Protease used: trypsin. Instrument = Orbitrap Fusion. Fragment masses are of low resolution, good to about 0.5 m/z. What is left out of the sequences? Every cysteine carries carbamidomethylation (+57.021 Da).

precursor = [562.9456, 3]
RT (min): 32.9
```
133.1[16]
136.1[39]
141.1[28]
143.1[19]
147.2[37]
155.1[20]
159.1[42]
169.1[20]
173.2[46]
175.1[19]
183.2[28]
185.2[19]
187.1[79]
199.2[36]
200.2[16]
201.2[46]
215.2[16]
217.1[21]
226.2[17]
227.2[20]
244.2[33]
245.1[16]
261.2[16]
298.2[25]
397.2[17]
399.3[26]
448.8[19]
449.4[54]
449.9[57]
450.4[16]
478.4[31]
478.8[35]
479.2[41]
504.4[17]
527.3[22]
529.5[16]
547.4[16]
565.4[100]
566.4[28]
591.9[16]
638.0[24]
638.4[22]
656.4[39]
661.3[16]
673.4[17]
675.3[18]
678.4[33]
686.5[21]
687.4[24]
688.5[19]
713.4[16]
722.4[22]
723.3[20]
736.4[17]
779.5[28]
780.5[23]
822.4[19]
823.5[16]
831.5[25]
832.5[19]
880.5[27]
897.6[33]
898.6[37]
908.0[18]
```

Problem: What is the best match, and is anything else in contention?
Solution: DQSSELFTTLSTTTR
Chance of being right: 0.99

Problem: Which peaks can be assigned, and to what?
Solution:
y1: 175.1
b2: 244.2
y4: 478.4
y5-H2O or b5: 547.4
y5: 565.4
y5 iso1: 566.4
y6: 678.4
y13^2: 722.4
y7: 779.5
y8: 880.5